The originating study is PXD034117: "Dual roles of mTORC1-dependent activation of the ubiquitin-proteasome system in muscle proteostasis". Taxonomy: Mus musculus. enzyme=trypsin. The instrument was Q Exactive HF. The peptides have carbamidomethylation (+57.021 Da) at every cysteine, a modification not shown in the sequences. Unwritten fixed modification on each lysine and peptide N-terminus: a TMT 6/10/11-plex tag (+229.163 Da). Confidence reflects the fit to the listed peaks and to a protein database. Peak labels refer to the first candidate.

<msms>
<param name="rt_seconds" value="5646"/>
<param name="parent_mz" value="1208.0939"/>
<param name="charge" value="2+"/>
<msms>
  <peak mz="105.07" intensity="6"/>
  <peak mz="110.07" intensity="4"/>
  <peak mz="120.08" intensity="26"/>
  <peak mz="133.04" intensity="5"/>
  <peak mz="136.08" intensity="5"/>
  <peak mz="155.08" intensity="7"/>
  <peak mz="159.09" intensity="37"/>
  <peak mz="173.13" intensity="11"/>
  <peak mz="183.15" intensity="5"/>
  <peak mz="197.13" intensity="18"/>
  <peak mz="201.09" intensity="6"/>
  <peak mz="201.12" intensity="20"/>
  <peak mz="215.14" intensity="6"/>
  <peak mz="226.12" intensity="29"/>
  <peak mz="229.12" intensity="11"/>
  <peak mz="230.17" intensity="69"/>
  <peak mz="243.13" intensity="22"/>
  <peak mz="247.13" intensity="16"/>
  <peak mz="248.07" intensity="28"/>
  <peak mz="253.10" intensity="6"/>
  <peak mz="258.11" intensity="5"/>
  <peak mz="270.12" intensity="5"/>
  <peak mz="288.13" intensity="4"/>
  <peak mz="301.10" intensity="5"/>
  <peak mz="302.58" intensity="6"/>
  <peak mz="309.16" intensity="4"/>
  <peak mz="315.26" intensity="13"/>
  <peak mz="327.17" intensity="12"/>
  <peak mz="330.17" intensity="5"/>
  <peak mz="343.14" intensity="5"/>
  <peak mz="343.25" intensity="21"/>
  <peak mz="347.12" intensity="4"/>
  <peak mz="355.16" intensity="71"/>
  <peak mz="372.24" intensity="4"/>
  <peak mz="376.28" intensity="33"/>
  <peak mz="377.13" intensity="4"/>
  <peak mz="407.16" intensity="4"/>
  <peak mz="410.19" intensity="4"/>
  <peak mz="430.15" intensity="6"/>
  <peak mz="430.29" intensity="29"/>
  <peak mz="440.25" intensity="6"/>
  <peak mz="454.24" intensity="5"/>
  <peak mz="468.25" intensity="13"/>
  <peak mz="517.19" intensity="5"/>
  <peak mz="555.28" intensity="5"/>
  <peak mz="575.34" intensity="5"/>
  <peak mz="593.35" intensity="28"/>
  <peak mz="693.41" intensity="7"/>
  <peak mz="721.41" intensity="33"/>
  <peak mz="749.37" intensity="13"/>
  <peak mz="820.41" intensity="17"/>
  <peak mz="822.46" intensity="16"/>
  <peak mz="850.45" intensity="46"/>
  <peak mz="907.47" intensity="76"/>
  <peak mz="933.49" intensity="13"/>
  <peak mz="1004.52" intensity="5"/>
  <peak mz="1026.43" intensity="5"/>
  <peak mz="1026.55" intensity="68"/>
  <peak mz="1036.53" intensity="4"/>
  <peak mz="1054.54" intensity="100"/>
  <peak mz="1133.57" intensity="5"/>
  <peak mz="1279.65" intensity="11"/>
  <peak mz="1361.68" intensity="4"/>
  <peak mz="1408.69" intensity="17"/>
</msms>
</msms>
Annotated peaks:
120.08: Imm-F
133.04: Imm-C(cam)
136.08: Imm-Y
155.08: internal PG
159.09: Imm-W
173.13: internal IS-CO
201.09: internal AE
201.12: internal IS
226.12: internal PGA
229.12: internal VE
230.17: intact tag
243.13: y2-H2O
248.07: internal SC
258.11: internal QE
270.12: internal WT-H2O
288.13: internal WT
315.26: a1
330.17: internal EIS
343.25: b1
347.12: internal CW
355.16: internal PGAE
430.29: b2
468.25: internal PGAEI
555.28: internal PGAEIS
575.34: b3-H2O
593.35: b3
693.41: a4
721.41: b4
822.46: a5
850.45: b5
907.47: b6
1026.55: a7
1036.53: b7-H2O
1054.54: b7
1279.65: b10
1408.69: b11
Putative IDs: {"LSYQEGFPGAEISCWTVEI": "99%"}
Elemental formula: C107[13C]4H164N23[15N]O34S | Precursor mass error: +2.7 ppm | Cleavages seen: 9 of 18 | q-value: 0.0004 | Order taken from the database: P8-A10, I12-I19